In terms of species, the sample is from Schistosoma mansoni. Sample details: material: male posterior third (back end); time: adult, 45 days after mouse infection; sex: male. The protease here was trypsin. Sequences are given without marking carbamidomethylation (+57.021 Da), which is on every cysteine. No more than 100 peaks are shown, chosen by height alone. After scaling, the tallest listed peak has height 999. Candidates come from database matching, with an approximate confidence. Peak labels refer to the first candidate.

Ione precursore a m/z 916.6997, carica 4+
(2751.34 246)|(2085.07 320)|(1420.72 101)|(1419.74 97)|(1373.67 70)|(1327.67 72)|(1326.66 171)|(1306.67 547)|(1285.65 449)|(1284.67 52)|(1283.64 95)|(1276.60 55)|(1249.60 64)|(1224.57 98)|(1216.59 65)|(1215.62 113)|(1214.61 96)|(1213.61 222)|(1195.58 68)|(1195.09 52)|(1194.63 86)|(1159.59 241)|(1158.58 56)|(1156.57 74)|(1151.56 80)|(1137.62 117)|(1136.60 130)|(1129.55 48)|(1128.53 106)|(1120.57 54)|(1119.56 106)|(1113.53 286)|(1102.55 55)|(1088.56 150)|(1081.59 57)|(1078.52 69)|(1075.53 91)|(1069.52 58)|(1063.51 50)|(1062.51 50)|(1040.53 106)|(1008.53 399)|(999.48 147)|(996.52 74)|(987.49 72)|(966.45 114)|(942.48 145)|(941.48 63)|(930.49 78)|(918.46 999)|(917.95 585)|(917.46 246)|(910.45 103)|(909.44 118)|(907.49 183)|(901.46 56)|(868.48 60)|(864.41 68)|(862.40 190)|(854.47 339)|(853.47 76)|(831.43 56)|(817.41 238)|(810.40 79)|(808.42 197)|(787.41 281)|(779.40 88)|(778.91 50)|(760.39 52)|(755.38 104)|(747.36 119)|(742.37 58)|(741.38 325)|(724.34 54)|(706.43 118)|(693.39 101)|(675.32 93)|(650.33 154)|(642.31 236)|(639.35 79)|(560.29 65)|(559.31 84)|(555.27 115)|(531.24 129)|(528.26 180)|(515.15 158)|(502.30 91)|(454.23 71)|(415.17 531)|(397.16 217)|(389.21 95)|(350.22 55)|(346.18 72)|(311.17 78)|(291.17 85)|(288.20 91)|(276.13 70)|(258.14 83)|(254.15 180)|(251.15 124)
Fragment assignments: [(854.47, "b_8"), (741.38, "b_7"), (2085.07, "y_18"), (1113.53, "b_11"), (531.24, "b_5"), (389.21, "y_3"), (502.30, "y_4"), (258.14, "y_2-NH3"), (639.35, "y_5"), (853.47, "y_7"), (941.48, "b_9"), (742.37, "b_7 isotope"), (1081.59, "y_9"), (1276.60, "b_12"), (724.34, "b_7-NH3")]
Candidates, best first: {"KTDDAPILSGDYSSETFSDTTHTLEVTLHLNQK": "fairly high"}
Chemical formula: C158H247N41O59 | Precursor error: +3.0 ppm | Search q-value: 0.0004 | Neutral mass: 3662.770 Da | Stretches of unproven order: K1-A5, P6-I7, G10-D11, S13-E15, T16-L24, E25-V26, T27-L28, N31-K33